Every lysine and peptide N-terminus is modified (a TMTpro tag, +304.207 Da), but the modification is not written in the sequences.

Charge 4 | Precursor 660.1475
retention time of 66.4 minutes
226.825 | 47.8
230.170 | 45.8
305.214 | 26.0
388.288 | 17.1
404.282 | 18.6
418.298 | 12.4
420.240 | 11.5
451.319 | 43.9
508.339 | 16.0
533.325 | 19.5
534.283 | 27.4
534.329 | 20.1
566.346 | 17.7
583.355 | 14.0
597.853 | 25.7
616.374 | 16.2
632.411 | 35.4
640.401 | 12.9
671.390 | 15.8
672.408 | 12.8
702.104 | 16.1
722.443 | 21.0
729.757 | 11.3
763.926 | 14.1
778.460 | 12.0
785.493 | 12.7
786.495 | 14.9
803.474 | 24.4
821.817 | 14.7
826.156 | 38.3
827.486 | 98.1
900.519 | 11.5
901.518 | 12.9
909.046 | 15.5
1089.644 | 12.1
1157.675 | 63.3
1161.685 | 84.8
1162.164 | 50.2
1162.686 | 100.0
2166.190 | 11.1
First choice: GGDIKDFANLKDK - 99%
Modified residues: only the fixed ones | Formula: C94[13C]28H201N21[15N]8O33 | Theoretical neutral mass: 2636.5644 Da | Precursor error: -1.3 ppm | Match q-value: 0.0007 | Observed mass: 2636.561 Da | Residues whose order the peaks leave open: G1-D3, I4-D6, A8-N9, L10-K11
Fragment assignments:
451.32: y(1)
566.35: y(2)
722.44: y(7)++
702.10: y(10)+++
534.28: b(3)
597.85: b(6)++
671.39: b(7)++
763.93: b(9)++
729.76: b(12)+++
640.40: y(6)-NH3++
305.21: tag ion

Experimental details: Protease used: trypsin. Instrument used: Orbitrap Fusion Lumos.